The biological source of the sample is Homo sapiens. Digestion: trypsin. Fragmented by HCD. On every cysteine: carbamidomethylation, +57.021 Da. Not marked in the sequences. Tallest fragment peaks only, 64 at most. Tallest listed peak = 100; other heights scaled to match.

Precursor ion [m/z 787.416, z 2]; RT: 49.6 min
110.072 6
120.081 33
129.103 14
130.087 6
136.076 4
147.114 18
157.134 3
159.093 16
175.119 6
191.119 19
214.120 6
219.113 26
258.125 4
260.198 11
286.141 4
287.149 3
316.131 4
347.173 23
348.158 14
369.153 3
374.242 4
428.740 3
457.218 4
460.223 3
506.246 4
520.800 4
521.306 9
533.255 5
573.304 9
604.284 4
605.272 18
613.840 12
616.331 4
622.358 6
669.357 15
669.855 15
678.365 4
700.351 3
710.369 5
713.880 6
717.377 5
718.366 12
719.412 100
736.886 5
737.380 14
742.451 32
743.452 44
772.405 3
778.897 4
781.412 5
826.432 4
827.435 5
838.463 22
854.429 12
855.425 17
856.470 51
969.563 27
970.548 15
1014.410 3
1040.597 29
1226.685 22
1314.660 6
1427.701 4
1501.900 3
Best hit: FAQ[Deamidated]WAIHPTFNLK (confidence 99%)
Modified residues: deamidation on Q3
Share of listed intensity explained: 71%
From protein: E3 ubiquitin-protein ligase RNF135 (RNF135, Q8IUD6)
Location: 254-266
Species: Homo sapiens
Measured neutral mass: 1572.817 Da
Order not shown by the fragments: none
Matched peaks: 147.114 is y1 +K | 260.198 is y2 +L | 374.242 is y3 +N | 521.306 is y4 +F | 622.358 is y5 +T | 719.412 is y6 +P | 856.470 is y7 +H | 428.740 is y7++ | 969.563 is y8 +I | 1040.597 is y9 +A | 520.800 is y9++ | 1226.685 is y10 +W | 613.840 is y10++ | 678.365 is y11++ +Q[Deamidated] | 713.880 is y12++ +A | 219.113 is b2 +FA | 348.158 is b3 +Q[Deamidated] | 605.272 is b5 +WA | 718.366 is b6 +I | 855.425 is b7 +H | 1427.701 is b12 | 129.103 is y1-H2O | 130.087 is y1-NH3 | 838.463 is y7-H2O | 669.357 is y11-H2O++ | 669.855 is y11-NH3++ | 700.351 is b6-H2O | 191.119 is a2 | 778.897 is prec-NH3++ | 258.125 is int WA | 316.131 is int Q[Deamidated]W | 460.223 is int PTFN | 573.304 is int PTFNL | 110.072 is H immonium | 120.081 is F immonium | 159.093 is W immonium